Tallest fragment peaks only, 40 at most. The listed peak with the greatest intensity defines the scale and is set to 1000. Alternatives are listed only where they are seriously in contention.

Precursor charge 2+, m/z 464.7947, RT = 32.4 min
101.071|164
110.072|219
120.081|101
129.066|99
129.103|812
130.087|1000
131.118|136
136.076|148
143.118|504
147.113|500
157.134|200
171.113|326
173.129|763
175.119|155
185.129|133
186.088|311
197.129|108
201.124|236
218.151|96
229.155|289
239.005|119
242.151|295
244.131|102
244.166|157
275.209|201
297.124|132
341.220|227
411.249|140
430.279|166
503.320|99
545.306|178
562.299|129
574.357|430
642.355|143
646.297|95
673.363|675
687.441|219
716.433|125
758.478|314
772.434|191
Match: GLAIALDKK
Assignment confidence: 99%
Modifications: none; Calculated mass: 927.5753 Da; Bonds covered: 6 of 8; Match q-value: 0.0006; From protein: Glutathione hydrolase 1 proenzyme (Ggt1, Q60928); Location: 172-180; Species: Mus musculus
Assigned peaks: 129.10 y1-H2O; 130.09 y1-NH3; 143.12 a2; 147.11 y1; 171.11 b2; 242.15 b3; 275.21 y2; 503.32 y4; 574.36 y5; 687.44 y6; 758.48 y7

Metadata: The sample is from Mus musculus. The digesting enzyme was trypsin. Note that the instrument was Orbitrap Fusion.